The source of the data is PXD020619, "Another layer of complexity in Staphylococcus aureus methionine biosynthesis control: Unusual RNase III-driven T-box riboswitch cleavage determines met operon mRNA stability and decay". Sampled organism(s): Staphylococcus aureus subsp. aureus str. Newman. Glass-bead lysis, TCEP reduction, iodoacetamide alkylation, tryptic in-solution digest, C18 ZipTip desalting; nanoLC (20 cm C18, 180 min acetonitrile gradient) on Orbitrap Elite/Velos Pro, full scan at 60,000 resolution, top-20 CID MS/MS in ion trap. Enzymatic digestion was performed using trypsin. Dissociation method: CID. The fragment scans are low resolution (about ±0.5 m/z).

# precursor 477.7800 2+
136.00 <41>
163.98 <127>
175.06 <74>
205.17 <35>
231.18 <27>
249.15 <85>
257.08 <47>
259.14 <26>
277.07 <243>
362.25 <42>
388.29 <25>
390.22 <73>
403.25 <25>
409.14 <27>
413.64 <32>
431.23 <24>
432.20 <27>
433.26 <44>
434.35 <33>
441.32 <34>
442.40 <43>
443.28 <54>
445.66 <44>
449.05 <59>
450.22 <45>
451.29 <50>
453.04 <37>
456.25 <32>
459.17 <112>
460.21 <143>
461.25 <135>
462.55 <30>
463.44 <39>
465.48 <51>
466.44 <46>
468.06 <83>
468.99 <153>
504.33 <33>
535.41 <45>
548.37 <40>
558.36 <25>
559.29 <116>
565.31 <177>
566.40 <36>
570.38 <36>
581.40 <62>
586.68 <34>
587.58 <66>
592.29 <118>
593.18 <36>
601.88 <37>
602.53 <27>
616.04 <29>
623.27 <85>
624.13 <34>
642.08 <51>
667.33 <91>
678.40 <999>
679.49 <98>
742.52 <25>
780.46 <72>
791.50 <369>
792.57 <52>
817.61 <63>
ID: (+26)-HLLNYLR - 85%
Error: +0.8 ppm; Source protein: Small ribosomal subunit protein uS15 (rpsO, A6QGH2); Residues: 65-71; Taxon: Staphylococcus aureus; Residues the ladder does not order: none
Peak identities: b1 (163.98); y1 (175.06); a2 (249.15); b2-H2O (259.14); b2 (277.07); a3 (362.25); b3 (390.22); y3-H2O (433.26); y3 (451.29); parent-H2O 2+ (468.99); b4 (504.33); y4 (565.31); y4 iso1 (566.40); b5 (667.33); y5 (678.40); y5 iso1 (679.49); b6 (780.46); y6 (791.50); y6 iso1 (792.57)